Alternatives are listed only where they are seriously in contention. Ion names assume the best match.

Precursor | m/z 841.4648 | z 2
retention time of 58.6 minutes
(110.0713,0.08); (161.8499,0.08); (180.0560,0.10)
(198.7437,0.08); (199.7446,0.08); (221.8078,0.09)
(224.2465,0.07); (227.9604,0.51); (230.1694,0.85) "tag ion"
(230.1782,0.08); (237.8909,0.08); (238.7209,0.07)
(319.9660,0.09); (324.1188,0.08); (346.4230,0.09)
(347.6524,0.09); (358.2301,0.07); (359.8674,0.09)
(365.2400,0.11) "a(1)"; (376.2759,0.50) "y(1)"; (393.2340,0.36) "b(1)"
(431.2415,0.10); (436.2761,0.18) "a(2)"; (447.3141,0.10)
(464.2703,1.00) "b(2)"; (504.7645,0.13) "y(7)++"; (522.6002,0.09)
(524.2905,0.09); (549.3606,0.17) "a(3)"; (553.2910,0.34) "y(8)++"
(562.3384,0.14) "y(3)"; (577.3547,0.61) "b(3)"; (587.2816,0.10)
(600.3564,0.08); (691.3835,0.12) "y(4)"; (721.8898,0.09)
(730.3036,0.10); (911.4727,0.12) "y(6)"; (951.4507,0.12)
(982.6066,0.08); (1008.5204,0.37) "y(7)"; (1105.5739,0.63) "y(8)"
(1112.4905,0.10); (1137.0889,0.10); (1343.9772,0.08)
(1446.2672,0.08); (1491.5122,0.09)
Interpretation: (tmt)-YALPPGYEADK(tmt)
Estimated confidence: 0.99
Monoisotopic mass: 1680.9129 Da
Explained intensity: 64%
Cleavages seen: 8 of 10
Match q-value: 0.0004
Measured neutral mass: 1680.915 Da
Order not shown by the fragments: G6-Y7, A9-D10

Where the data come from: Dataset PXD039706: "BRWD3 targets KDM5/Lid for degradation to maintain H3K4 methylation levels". The biological material was derived from Drosophila melanogaster. Experimental condition: material: embryos; time: 18-24 h after egg laying; extract: anti-HA immunoprecipitation; mixed conditions: BRWD3-HA IP and Oregon-R control IP, 3 replicates each. For digestion, trypsin was used. Spectra were recorded on Orbitrap Fusion using HCD fragmentation.